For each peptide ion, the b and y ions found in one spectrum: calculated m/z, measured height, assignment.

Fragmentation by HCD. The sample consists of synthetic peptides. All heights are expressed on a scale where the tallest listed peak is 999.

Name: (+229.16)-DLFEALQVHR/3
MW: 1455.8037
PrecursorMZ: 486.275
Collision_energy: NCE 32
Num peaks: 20
156.593 30 y2++
175.119 230 y1
206.127 20 y3++
270.156 30 y4++
312.178 170 y2
326.698 70 y5++
345.197 100 b1
362.217 30 y6++
411.246 420 y3
458.281 519 b2
539.305 789 y4
605.350 619 b3
652.389 360 y5
723.426 300 y6
734.392 999 b4
805.429 899 b5
852.469 110 y7
918.513 150 b6
1046.572 60 b7
1145.640 10 b8

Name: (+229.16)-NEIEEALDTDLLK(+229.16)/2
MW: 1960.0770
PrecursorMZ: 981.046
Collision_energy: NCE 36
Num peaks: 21
344.213 180 b1
376.276 999 y1
473.256 480 b2
489.360 230 y2
586.340 250 b3
602.444 420 y3
715.382 290 b4
818.518 320 y5
844.425 340 b5
915.462 330 b6
933.545 160 y6
1028.546 160 b7
1046.630 110 y7
1117.667 110 y8
1143.573 340 b8
1244.621 70 b9
1246.709 130 y9
1359.648 260 b10
1375.752 110 y10
1488.836 90 y11
1585.816 60 b12

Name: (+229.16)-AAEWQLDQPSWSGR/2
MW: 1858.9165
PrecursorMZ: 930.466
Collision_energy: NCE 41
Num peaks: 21
175.119 340 y1
232.140 110 y2
301.207 719 b1
319.172 130 y3
372.244 519 b2
501.287 999 b3
505.252 120 y4
592.284 70 y5
687.366 300 b4
689.337 300 y6
815.425 360 b5
817.395 579 y7
928.509 60 b6
932.422 60 y8
1043.536 210 b7
1045.506 40 y9
1171.594 30 b8
1173.565 30 y10
1359.644 50 y11
1488.687 10 y12
1559.724 20 y13